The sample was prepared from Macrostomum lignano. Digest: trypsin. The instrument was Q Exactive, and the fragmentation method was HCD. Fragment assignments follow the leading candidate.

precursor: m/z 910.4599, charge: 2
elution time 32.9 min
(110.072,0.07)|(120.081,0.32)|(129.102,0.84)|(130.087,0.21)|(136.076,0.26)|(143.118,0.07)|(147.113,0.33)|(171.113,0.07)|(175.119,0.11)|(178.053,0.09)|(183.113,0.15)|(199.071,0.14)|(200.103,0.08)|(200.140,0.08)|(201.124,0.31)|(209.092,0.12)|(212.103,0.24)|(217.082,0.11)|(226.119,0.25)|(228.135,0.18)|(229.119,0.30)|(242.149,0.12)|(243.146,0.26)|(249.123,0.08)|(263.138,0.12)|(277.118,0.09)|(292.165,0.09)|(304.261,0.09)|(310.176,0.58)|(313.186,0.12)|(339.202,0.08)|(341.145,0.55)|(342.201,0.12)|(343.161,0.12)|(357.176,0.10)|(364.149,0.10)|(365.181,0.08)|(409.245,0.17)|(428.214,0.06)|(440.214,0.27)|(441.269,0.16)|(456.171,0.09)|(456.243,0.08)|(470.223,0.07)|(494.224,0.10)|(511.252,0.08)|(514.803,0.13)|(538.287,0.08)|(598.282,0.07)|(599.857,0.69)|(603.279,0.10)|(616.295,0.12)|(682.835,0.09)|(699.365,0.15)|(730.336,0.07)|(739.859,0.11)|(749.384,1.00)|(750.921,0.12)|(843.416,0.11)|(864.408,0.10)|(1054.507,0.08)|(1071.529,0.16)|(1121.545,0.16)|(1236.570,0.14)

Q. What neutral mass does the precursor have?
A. Result 1818.905 Da; calc: (m/z − 1.00728) × 2.

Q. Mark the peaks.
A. 147.11 -> y1, 310.18 -> y2, 409.25 -> y3, 538.29 -> y4, 749.38 -> y6, 864.41 -> y7, 1121.55 -> y10, 1236.57 -> y11, 682.84 -> y12^2, 739.86 -> y13^2, 229.12 -> b2, 342.20 -> b3, 456.24 -> b4, 699.37 -> b6, 843.42 -> b8, 1071.53 -> b10, 129.10 -> y1-H2O, 130.09 -> y1-NH3, 292.17 -> y2-H2O, 1054.51 -> b10-NH3, 201.12 -> a2, 341.15 -> int(PNE), 343.16 -> int(DIN), 440.21 -> int(LDPN), 456.17 -> int(DPNE), 603.28 -> int(PNEVY), 136.08 -> Imm-Y

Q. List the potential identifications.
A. LDINKDGSLDPNEVYK
Assignment confidence: 99%

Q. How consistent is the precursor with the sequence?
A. Calculated m/z: 910.4573; error: +2.9 ppm.

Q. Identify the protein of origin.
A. Reticulocalbin-3 (A0A1I8IIN6), residues 313 to 328 (other genes whose proteins hold it: 2).

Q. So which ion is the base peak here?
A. That's y6 at m/z 749.384, in other words the last 6 residues (PNEVYK), charge 1+.